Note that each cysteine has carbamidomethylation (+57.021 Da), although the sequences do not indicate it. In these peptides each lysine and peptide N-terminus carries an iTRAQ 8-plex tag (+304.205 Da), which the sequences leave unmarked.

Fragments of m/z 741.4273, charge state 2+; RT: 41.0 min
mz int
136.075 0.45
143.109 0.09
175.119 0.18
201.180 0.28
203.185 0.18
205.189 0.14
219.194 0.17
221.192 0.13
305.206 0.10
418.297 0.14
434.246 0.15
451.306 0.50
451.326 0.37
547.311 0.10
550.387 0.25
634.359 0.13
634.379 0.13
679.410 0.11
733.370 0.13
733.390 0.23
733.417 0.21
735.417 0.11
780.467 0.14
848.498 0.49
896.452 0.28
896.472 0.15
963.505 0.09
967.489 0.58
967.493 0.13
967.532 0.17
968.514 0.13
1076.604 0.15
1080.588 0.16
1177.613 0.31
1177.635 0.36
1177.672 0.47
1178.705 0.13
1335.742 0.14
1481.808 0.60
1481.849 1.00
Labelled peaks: 175.119 [y1] | 634.359 [y5] | 634.379 [b3] | 735.417 [b4] | 848.498 [b5] | 1076.604 [y9] | 1481.849 [prec]
Proposed peptides:
  TLDTIQLAFR	90%
PTMs: only the fixed ones
Calculated monoisotopic mass: 1480.8556 Da
Precursor mass error: -10.5 ppm
Backbone bonds with an ion: 5 of 9
Species: Felis catus
Observed mass: 1480.840 Da
Residues whose order the peaks leave open: L2-D3, Q6-F9

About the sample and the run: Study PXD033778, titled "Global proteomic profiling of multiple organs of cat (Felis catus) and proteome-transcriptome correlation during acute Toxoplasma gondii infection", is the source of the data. In terms of species, the sample is from Felis catus. Conditions of this sample: time: 7 days post-infection. Digestion protease: trypsin. Measurements were performed with TripleTOF 5600 as the instrument.